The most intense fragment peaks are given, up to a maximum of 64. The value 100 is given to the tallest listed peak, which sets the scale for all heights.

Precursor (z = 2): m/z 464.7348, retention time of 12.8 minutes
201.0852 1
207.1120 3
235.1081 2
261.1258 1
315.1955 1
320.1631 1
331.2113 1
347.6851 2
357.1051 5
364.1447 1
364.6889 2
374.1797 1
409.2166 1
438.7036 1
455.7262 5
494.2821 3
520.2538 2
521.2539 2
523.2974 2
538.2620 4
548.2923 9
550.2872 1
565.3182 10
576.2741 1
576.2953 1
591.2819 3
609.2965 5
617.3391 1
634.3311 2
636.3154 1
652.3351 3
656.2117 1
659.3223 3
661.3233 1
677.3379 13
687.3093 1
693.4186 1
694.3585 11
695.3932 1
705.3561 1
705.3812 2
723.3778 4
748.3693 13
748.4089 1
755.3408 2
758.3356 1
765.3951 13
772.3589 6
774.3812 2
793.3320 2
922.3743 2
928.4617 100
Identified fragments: 494.2821 y3, 565.3182 y4, 694.3585 y5, 347.6851 y5++, 765.3951 y6, 235.1081 b2, 364.1447 b3, 548.2923 y4-NH3, 677.3379 y5-NH3, 748.3693 y6-NH3, 207.1120 a2, 455.7262 prec-H2O++, 928.4617 prec
Possible sequences:
1. YAEAYRR [0.95]
Chemical formula: C41H61N13O12
Calculated monoisotopic mass: 927.4563 Da
Precursor mass error: -1.3 ppm
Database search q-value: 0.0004
Protein match: Myo-inositol 2-dehydrogenase IdhA (idhA, A0A0H3C7V9)
Location: 278-284
Protein's organism: Caulobacter vibrioides
Measured neutral mass: 927.455 Da
Residues whose order the peaks leave open: Y5-R7

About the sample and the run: The sample is from Caulobacter vibrioides NA1000. Experimental condition: strain: NA1000; material: whole cells. Enzyme used for proteolysis: trypsin. The instrument in this experiment was timsTOF Pro.